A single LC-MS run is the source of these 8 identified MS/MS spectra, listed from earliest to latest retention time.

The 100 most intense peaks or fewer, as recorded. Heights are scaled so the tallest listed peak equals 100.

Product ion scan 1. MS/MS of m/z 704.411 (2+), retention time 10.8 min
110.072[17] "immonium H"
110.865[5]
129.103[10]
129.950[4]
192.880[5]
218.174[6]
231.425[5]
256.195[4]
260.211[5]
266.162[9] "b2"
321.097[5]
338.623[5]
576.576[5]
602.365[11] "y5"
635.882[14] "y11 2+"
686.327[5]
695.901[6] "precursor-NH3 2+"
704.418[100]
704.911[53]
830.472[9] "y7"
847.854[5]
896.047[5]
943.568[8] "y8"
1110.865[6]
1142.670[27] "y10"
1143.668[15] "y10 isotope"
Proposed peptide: HKAQILDKEGIR, probability 0.90
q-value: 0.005

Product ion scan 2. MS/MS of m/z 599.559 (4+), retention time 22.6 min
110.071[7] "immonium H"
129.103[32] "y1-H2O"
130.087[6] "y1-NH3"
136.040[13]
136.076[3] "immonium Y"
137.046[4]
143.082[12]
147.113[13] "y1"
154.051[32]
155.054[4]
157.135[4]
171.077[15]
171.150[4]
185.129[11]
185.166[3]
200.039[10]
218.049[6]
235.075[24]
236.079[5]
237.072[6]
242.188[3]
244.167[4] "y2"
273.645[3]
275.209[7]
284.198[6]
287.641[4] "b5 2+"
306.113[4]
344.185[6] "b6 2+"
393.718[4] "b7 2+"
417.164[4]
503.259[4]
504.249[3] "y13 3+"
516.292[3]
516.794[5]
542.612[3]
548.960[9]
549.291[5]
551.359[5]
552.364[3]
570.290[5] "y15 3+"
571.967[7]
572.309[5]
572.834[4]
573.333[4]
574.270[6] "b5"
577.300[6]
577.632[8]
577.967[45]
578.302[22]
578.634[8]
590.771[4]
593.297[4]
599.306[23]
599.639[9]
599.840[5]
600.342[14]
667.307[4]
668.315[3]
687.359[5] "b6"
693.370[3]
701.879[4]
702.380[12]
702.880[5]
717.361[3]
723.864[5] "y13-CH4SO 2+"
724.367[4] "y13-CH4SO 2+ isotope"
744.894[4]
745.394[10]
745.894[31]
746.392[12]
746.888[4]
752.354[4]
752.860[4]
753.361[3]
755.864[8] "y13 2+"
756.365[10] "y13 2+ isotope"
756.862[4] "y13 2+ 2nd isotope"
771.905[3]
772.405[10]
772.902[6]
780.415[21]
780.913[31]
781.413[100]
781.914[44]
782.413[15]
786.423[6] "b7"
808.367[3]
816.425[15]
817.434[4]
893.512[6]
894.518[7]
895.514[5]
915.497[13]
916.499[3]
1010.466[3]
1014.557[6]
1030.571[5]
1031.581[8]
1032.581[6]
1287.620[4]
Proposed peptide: HGHEILVVPTDKVDYM(+15.99)DVSPK, probability 0.90
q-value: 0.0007

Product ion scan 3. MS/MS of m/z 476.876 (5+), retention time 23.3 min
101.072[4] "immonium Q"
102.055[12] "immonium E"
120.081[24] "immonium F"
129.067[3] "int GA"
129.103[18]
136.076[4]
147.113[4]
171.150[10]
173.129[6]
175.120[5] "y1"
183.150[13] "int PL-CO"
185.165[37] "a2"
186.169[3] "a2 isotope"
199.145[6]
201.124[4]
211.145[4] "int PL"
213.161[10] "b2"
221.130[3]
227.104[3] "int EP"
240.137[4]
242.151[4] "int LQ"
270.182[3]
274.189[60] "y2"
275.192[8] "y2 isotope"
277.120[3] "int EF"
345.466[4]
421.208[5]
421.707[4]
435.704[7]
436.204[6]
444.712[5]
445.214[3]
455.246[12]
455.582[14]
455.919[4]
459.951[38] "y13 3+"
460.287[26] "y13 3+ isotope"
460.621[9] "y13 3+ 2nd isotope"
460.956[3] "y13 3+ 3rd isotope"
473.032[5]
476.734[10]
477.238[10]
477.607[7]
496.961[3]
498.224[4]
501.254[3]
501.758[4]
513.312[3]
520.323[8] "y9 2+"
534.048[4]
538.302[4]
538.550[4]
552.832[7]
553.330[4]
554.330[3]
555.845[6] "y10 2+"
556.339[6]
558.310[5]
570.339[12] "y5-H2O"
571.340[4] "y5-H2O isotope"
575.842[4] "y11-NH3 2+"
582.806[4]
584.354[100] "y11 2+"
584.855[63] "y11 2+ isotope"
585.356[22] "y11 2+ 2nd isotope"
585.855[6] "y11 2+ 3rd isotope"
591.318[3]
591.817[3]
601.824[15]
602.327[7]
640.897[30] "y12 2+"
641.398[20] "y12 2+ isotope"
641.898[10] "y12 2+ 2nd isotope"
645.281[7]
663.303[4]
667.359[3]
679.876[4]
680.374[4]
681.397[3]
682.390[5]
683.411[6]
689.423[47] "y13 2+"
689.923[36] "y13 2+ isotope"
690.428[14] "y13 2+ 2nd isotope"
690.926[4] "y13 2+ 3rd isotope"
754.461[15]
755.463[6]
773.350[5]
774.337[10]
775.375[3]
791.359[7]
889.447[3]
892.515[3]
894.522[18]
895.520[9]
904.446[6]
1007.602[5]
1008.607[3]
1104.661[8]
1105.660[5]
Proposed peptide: VLQEKEFEPLGAVRPVKADVR, probability 0.99
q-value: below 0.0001

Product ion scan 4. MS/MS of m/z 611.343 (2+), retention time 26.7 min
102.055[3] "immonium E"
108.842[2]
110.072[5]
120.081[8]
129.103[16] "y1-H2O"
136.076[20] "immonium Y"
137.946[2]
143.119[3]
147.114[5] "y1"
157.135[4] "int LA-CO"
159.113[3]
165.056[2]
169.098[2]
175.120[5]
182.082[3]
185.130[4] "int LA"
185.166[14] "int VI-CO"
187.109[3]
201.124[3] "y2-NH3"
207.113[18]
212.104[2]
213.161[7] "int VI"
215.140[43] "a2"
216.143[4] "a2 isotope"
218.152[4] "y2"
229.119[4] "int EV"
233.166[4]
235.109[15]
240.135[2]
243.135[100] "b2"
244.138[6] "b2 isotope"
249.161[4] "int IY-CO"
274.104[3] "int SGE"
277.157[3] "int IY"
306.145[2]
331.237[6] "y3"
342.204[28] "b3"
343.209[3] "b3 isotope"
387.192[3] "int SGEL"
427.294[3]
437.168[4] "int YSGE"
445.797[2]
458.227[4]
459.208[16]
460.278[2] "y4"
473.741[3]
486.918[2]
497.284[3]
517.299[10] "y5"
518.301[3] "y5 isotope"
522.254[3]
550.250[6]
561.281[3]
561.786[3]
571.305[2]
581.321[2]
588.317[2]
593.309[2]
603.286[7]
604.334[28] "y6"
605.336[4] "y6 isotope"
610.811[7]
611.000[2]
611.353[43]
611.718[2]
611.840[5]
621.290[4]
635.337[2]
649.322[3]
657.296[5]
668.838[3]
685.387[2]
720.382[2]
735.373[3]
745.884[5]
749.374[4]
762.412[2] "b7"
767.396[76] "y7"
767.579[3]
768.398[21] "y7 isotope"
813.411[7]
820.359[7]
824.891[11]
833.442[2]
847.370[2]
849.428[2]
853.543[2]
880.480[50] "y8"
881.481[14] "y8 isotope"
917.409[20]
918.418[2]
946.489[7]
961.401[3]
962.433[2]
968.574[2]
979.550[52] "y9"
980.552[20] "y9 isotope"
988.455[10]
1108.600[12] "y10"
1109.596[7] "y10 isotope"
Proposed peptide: IEVIYSGELAK, probability 0.99
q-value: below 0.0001

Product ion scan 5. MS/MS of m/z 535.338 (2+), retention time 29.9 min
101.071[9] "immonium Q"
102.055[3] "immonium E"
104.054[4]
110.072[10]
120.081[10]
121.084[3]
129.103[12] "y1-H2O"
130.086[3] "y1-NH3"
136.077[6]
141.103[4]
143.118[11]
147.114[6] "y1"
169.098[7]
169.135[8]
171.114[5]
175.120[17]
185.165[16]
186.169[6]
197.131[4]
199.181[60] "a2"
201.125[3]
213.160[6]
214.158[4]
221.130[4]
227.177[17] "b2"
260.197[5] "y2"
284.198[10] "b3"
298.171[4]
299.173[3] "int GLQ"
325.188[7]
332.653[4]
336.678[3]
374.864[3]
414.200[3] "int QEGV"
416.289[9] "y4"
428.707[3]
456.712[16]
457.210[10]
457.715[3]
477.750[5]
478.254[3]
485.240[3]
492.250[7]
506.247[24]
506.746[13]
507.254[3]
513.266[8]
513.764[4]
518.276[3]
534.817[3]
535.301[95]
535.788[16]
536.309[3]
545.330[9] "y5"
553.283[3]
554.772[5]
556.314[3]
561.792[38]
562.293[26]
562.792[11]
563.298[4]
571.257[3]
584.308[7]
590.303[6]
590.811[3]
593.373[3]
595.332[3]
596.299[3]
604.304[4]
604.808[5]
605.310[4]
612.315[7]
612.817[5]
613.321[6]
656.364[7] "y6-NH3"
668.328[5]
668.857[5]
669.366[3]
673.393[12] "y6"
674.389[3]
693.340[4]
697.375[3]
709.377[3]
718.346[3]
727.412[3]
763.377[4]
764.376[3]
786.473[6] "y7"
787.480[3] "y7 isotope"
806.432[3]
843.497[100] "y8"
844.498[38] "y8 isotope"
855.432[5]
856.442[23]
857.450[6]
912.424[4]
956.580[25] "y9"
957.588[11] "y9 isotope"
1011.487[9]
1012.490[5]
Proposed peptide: ILGLQEGVLK, probability 0.99
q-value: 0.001

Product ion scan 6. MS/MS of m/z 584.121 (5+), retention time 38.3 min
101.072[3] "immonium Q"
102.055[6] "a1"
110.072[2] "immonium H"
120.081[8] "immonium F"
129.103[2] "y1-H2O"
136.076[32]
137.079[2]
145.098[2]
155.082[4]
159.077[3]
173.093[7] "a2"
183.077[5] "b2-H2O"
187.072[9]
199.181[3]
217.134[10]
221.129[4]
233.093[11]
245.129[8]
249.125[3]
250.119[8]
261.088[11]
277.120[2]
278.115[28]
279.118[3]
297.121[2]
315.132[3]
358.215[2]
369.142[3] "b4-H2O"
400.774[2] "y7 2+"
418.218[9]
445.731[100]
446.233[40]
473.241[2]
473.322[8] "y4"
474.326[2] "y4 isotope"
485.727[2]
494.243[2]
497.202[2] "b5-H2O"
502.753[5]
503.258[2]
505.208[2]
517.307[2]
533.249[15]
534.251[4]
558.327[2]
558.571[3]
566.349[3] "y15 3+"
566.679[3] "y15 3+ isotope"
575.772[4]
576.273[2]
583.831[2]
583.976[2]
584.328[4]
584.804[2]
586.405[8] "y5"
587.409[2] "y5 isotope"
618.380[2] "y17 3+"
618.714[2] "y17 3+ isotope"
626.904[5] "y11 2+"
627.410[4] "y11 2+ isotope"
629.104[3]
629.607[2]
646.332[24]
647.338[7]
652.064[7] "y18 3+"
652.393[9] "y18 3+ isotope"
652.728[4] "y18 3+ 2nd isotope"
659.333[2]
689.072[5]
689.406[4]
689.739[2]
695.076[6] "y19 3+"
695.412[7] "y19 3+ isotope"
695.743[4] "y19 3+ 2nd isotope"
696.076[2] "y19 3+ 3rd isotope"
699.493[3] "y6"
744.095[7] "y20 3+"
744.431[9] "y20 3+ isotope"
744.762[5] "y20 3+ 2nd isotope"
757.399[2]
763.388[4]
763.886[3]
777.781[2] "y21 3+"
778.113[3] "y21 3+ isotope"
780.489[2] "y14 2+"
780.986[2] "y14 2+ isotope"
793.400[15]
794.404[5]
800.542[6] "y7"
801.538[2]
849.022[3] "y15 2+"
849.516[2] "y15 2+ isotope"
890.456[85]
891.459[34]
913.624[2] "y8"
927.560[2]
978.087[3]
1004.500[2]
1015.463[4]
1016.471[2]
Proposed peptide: EAGEQATFETGVHGLHPELITLLGRLK, probability 0.99
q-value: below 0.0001

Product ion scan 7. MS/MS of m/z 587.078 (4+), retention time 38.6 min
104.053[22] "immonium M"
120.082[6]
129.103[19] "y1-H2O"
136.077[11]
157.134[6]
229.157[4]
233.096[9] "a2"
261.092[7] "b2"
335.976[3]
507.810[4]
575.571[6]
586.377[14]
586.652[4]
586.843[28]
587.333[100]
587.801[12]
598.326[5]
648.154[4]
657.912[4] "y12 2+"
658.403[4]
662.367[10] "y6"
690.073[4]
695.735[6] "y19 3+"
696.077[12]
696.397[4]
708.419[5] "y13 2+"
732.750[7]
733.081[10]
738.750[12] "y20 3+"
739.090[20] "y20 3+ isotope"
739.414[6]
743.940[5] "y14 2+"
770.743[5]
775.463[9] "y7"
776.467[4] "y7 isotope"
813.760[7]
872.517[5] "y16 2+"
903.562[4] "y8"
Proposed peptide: MENNLEKATGILQKLSVESLK, probability 0.90
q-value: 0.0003

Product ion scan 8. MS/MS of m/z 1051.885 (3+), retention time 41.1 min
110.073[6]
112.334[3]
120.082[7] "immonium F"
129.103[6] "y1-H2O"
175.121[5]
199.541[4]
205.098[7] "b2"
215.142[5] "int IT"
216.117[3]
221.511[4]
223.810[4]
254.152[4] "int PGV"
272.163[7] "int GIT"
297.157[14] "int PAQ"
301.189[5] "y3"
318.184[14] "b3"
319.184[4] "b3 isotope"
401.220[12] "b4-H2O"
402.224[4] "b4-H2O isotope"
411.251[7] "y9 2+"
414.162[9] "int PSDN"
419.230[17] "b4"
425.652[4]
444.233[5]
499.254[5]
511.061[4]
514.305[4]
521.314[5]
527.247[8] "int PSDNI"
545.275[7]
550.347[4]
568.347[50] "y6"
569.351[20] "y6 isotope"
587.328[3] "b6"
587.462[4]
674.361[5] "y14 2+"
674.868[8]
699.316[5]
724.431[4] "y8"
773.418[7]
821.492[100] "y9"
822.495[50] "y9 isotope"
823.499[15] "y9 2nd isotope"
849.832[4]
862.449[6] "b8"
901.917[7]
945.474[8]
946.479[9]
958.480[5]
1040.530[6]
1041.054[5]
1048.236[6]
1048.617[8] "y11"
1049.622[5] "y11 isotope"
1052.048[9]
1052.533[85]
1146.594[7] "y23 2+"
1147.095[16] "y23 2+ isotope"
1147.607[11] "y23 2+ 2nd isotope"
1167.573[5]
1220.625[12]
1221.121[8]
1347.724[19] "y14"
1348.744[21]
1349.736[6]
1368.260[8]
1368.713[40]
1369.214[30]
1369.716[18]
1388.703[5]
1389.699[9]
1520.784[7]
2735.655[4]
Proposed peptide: FGITPAQFPDYKGLVGDPSDNIPGVPGIGPK, probability 0.90
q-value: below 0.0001

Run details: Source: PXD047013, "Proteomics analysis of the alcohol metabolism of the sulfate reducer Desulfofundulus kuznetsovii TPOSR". Sample: Desulfofundulus sp. TPOSR. The study asks which enzymes a newly isolated thermophilic sulfate reducer uses to oxidise methanol, since its methyl transferase operon is incomplete. Cells were grown with sulfate and methanol, ethanol or lactate as electron donor, in medium with or without cobalt and vitamin B12, and whole-cell proteomes were compared by label-free quantification. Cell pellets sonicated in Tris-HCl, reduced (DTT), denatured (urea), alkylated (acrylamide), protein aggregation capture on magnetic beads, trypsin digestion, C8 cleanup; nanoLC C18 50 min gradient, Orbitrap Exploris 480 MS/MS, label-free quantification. Conditions of this sample: strain: TPOSR (DSM 110707); genome: GCF_011393055.1; material: cells; treatment: lactate (20 mM) as electron donor; time: mid-exponential phase. Digestion: trypsin. Acquired on Orbitrap Exploris 480 with HCD.